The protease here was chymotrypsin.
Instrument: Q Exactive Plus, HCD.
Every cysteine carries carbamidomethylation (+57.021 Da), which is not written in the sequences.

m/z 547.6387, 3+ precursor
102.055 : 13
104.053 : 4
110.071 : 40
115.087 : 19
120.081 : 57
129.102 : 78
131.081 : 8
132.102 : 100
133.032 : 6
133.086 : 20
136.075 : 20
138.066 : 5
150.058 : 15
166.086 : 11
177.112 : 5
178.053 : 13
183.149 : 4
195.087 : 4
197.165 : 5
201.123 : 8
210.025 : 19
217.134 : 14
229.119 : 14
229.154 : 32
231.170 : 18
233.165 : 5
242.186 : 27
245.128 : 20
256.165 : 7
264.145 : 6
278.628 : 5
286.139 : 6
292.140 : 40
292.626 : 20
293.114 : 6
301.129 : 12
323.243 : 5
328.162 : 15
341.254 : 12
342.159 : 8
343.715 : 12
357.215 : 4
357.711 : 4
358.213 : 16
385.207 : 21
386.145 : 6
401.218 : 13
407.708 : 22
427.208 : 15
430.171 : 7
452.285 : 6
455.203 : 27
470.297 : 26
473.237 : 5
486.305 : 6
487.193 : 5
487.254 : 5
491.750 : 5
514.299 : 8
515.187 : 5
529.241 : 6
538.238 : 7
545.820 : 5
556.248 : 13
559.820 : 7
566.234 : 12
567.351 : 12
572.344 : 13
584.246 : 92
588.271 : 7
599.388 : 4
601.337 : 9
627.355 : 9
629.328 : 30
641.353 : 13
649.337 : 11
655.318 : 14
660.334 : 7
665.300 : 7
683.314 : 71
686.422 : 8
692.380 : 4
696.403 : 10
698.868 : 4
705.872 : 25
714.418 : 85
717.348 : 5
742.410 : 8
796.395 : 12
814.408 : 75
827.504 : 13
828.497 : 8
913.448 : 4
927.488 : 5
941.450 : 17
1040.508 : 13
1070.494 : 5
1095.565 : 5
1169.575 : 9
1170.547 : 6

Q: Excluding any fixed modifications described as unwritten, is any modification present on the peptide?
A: No, none.

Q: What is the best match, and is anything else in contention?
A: {"LKVEPFLPGHYEVL": "99%"}

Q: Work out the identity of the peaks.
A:
m/z 102.06: immonium E
m/z 110.07: immonium H
m/z 120.08: immonium F
m/z 132.10: y1
m/z 136.08: immonium Y
m/z 231.17: y2
m/z 242.19: b2
m/z 292.14: PGH internal
m/z 323.24: b3-H2O
m/z 341.25: b3
m/z 357.22: KVE internal
m/z 357.71: b6^2
m/z 358.21: PFL internal
m/z 407.71: y7^2
m/z 430.17: HYE internal
m/z 452.29: b4-H2O
m/z 455.20: PGHY internal
m/z 470.30: b4
m/z 473.24: VEPF internal
m/z 487.19: GHYE internal
m/z 487.25: EPFL internal
m/z 529.24: HYEV internal
m/z 559.82: b10^2
m/z 567.35: b5
m/z 584.25: PGHYE internal
m/z 641.35: b11^2
m/z 660.33: y5
m/z 683.31: PGHYEV internal
m/z 686.42: a6
m/z 696.40: b6-H2O
m/z 705.87: b12^2
m/z 714.42: b6
m/z 796.40: y7-H2O
m/z 814.41: y7
m/z 827.50: b7
m/z 927.49: y8

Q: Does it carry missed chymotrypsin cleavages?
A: The missed-cleavage count is 3, with no cut after L1, F6 and Y11.

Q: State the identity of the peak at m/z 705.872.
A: m/z 705.872: b12^2, the first 12 residues (LKVEPFLPGHYE), charge 2+.

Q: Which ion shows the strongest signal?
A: The m/z 132.102 peak is y1, meaning the last residue (L), charge 1+.